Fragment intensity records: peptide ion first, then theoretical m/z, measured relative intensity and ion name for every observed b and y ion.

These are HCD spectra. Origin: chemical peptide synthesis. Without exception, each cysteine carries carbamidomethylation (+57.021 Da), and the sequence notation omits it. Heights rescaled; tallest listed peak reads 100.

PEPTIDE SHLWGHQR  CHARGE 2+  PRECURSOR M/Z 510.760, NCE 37
{175.119, 28.0} <y_1>
{225.098, 100.0} <b_2>
{303.178, 6.0} <y_2>
{338.182, 26.0} <b_3>
{440.236, 3.0} <y_3>
{497.258, 22.0} <y_4>
{683.337, 59.0} <y_5>
{796.421, 53.0} <y_6>

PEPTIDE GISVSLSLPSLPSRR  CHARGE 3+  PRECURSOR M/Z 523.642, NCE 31
{171.113, 12.0} <b_2>
{258.145, 6.0} <b_3>
{406.741, 7.0} <y_7 2+>
{463.283, 4.0} <y_8 2+>
{506.799, 17.0} <y_9 2+>
{515.305, 2.0} <y_4>
{563.341, 15.0} <y_10 2+>
{606.857, 83.0} <y_11 2+>
{656.391, 20.0} <y_12 2+>
{699.907, 100.0} <y_13 2+>
{812.474, 5.0} <y_7>

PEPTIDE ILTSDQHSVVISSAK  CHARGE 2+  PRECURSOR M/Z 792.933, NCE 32
{147.113, 53.7} <y_1>
{218.150, 31.3} <y_2>
{227.175, 49.2} <b_2>
{305.182, 25.4} <y_3>
{328.223, 9.0} <b_3>
{392.214, 74.6} <y_4>
{464.267, 6.0} <y_9 2+>
{505.298, 31.3} <y_5>
{528.296, 7.5} <y_10 2+>
{530.282, 6.0} <b_5>
{540.788, 10.4} <b_10 2+>
{604.366, 31.3} <y_6>
{629.325, 40.3} <y_12 2+>
{658.341, 9.0} <b_6>
{679.849, 100.0} <y_13 2+>
{703.435, 11.9} <y_7>
{736.391, 32.8} <y_14 2+>
{790.467, 49.2} <y_8>
{795.400, 20.9} <b_7>
{882.432, 14.9} <b_8>
{927.526, 37.3} <y_9>
{981.500, 20.9} <b_9>
{1055.584, 14.9} <y_10>
{1080.568, 41.8} <b_10>
{1170.611, 11.9} <y_11>
{1193.652, 19.4} <b_11>
{1257.643, 23.9} <y_12>
{1280.684, 7.5} <b_12>
{1358.691, 34.3} <y_13>

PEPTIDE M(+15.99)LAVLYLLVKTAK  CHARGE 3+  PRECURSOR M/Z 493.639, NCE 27
{147.113, 19.0} <y_1>
{261.127, 48.0} <b_2>
{273.684, 7.0} <y_5 2+>
{319.198, 12.0} <y_3>
{330.226, 17.0} <y_6 2+>
{332.164, 25.0} <b_3>
{386.768, 18.0} <y_7 2+>
{431.232, 9.0} <b_4>
{447.293, 26.0} <y_4>
{468.300, 38.0} <y_8 2+>
{524.842, 69.0} <y_9 2+>
{544.316, 13.0} <b_5>
{546.361, 55.0} <y_5>
{574.376, 48.0} <y_10 2+>
{609.895, 100.0} <y_11 2+>
{659.445, 70.0} <y_6>
{666.437, 19.0} <y_12 2+>
{707.380, 15.0} <b_6>
{772.529, 37.0} <y_7>
{820.464, 8.0} <b_7>
{935.592, 31.0} <y_8>
{1048.677, 13.0} <y_9>

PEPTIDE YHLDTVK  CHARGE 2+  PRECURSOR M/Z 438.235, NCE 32
{147.113, 48.0} <y_1>
{246.181, 11.0} <y_2>
{301.130, 83.0} <b_2>
{347.229, 21.0} <y_3>
{356.703, 100.0} <y_6 2+>
{414.214, 15.0} <b_3>
{462.256, 17.0} <y_4>
{529.241, 11.0} <b_4>
{575.340, 61.0} <y_5>
{630.288, 11.0} <b_5>
{712.399, 15.0} <y_6>
{729.357, 2.0} <b_6>

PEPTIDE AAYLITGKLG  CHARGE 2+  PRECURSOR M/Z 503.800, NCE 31
{143.081, 14.0} <b_2>
{189.123, 8.0} <y_2>
{294.689, 2.0} <y_6 2+>
{306.145, 100.0} <b_3>
{317.218, 11.0} <y_3>
{351.231, 1.0} <y_7 2+>
{374.240, 30.0} <y_4>
{419.229, 31.0} <b_4>
{432.763, 3.0} <y_8 2+>
{475.287, 64.0} <y_5>
{532.313, 5.0} <b_5>
{588.372, 75.0} <y_6>
{633.361, 2.0} <b_6>
{701.456, 27.0} <y_7>
{864.519, 8.0} <y_8>
{935.556, 1.0} <y_9>

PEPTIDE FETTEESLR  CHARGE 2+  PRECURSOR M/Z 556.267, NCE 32
{175.119, 5.0} <y_1>
{277.118, 31.0} <b_2>
{288.203, 2.0} <y_2>
{367.688, 1.0} <y_6 2+>
{375.235, 9.0} <y_3>
{378.166, 3.0} <b_3>
{504.278, 18.0} <y_4>
{633.320, 24.0} <y_5>
{734.368, 32.0} <y_6>
{835.416, 100.0} <y_7>
{964.458, 17.0} <y_8>

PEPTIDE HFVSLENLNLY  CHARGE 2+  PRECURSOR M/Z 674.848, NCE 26
{182.081, 16.0} <y_1>
{285.135, 9.0} <b_2>
{295.165, 32.0} <y_2>
{357.184, 5.0} <b_6 2+>
{384.203, 8.0} <b_3>
{409.208, 6.0} <y_3>
{414.206, 16.0} <b_7 2+>
{470.748, 43.0} <b_8 2+>
{522.292, 1.0} <y_4>
{527.769, 24.0} <b_9 2+>
{584.319, 100.0} <b_5>
{636.335, 1.0} <y_5>
{713.362, 30.0} <b_6>
{827.405, 62.0} <b_7>
{940.489, 39.0} <b_8>
{1054.532, 87.0} <b_9>
{1167.616, 11.0} <b_10>

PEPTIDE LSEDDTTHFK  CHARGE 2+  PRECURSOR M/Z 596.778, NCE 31
{147.113, 10.0} <y_1>
{201.123, 39.0} <b_2>
{294.181, 22.0} <y_2>
{317.171, 1.0} <y_5 2+>
{374.685, 3.0} <y_6 2+>
{431.240, 25.0} <y_3>
{445.193, 3.0} <b_4>
{496.720, 12.0} <y_8 2+>
{532.288, 15.0} <y_4>
{540.236, 55.0} <y_9 2+>
{560.220, 2.0} <b_5>
{633.336, 25.0} <y_5>
{748.362, 32.0} <y_6>
{863.389, 73.0} <y_7>
{899.374, 3.0} <b_8>
{992.432, 77.0} <y_8>
{1046.443, 3.0} <b_9>
{1079.464, 100.0} <y_9>

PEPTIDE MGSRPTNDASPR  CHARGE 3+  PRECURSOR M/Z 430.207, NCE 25
{189.069, 2.0} <b_2>
{272.172, 2.0} <y_2>
{359.204, 5.0} <y_3>
{430.241, 8.0} <y_4>
{545.268, 4.0} <y_5>
{550.776, 12.0} <y_10 2+>
{579.286, 100.0} <y_11 2+>
{857.411, 1.0} <y_8>

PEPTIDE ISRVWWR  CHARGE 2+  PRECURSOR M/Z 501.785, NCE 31
{175.119, 100.0} <y_1>
{201.123, 19.4} <b_2>
{321.690, 3.1} <b_5 2+>
{357.224, 24.5} <b_3>
{361.198, 14.3} <y_2>
{401.727, 12.2} <y_5 2+>
{445.243, 19.4} <y_6 2+>
{456.293, 10.2} <b_4>
{547.278, 31.6} <y_3>
{642.372, 45.9} <b_5>
{646.346, 52.1} <y_4>
{828.452, 59.2} <b_6>
{889.479, 4.1} <y_6>

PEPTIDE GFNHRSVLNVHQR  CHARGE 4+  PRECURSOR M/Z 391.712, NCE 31
{175.119, 21.9} <y_1>
{205.097, 12.5} <b_2>
{220.622, 35.4} <y_3 2+>
{270.156, 8.3} <y_4 2+>
{303.178, 65.6} <y_2>
{306.654, 3.1} <b_5 2+>
{327.178, 6.2} <y_5 2+>
{350.170, 7.3} <b_6 2+>
{370.216, 8.3} <y_9 3+>
{383.720, 9.4} <y_6 2+>
{399.704, 19.8} <b_7 2+>
{415.902, 31.2} <y_10 3+>
{440.236, 100.0} <y_3>
{453.917, 50.0} <y_11 3+>
{456.246, 15.6} <b_8 2+>
{502.939, 2.1} <y_12 3+>
{513.267, 36.5} <b_9 2+>
{539.305, 28.1} <y_4>
{554.820, 7.3} <y_9 2+>
{562.802, 1.0} <b_10 2+>
{623.350, 7.3} <y_10 2+>
{653.348, 33.3} <y_5>
{766.432, 12.5} <y_6>
{798.401, 5.2} <b_7>
{911.485, 2.1} <b_8>
{1025.528, 6.2} <b_9>

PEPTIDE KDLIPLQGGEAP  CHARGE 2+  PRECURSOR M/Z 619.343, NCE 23
{116.071, 77.0} <y_1>
{187.108, 22.0} <y_2>
{244.129, 21.0} <b_2>
{357.213, 11.0} <b_3>
{430.193, 5.0} <y_5>
{461.771, 3.0} <b_9 2+>
{470.297, 100.0} <b_4>
{526.293, 9.0} <b_10 2+>
{561.811, 27.0} <b_11 2+>
{567.350, 3.0} <b_5>
{680.434, 3.0} <b_6>
{768.389, 88.0} <y_8>
{808.493, 12.0} <b_7>
{994.557, 8.0} <y_10>
{1051.578, 20.0} <b_10>
{1122.615, 51.0} <b_11>

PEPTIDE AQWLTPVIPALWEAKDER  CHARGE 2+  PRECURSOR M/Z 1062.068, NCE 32
{175.119, 4.7} <y_1>
{200.103, 71.8} <b_2>
{304.162, 31.8} <y_2>
{386.182, 94.1} <b_3>
{419.188, 5.9} <y_3>
{499.266, 32.9} <b_4>
{547.283, 3.5} <y_4>
{600.314, 38.8} <b_5>
{607.812, 10.6} <y_10 2+>
{618.321, 11.8} <y_5>
{664.354, 5.9} <y_11 2+>
{697.367, 2.4} <b_6>
{747.363, 5.9} <y_6>
{762.414, 21.2} <y_13 2+>
{796.435, 5.9} <b_7>
{812.938, 9.4} <y_14 2+>
{909.519, 5.9} <b_8>
{933.442, 9.4} <y_7>
{962.520, 4.7} <y_16 2+>
{1046.526, 4.7} <y_8>
{1117.564, 2.4} <y_9>
{1214.616, 100.0} <y_10>
{1327.700, 14.1} <y_11>
{1426.769, 4.7} <y_12>
{1523.822, 90.6} <y_13>
{1624.869, 17.7} <y_14>
{1737.953, 3.5} <y_15>